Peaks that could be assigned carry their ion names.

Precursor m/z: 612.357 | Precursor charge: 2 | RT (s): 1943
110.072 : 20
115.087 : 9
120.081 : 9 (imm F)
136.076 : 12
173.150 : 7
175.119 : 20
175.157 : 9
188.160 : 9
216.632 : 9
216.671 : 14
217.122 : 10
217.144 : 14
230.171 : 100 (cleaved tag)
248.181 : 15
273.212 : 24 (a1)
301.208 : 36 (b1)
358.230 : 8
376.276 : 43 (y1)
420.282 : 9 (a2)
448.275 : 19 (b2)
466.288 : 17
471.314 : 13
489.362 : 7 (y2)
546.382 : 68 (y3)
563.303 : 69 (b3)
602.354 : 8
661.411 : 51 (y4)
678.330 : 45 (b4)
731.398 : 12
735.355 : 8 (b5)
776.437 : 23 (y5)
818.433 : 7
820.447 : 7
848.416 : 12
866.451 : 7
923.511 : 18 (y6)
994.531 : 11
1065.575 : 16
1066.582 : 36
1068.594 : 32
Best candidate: (tmt)-AFDDGLK(tmt)
Conf.: almost certain, 99%
Modified residues: a TMT 6/10/11-plex tag on the N-terminus and a TMT 6/10/11-plex tag on K7
Calculated mass: 1222.6963 Da
Share of listed intensity explained: 61%
Bond coverage: 6 of 6
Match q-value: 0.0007
Order not fixed by the main ion series: none

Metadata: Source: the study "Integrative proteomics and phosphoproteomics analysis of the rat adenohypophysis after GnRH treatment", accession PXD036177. The sample analysed here came from Rattus norvegicus. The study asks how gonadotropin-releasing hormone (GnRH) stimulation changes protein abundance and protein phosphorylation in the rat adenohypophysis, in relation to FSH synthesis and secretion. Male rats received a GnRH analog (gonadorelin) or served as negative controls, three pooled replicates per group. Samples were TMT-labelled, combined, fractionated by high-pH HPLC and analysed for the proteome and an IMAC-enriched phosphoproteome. Sample details: material: adenohypophysis; multiplexed conditions: negative control and GnRH (gonadorelin) treated. The digestion used trypsin. Instrument = Q Exactive HF; fragmentation = HCD.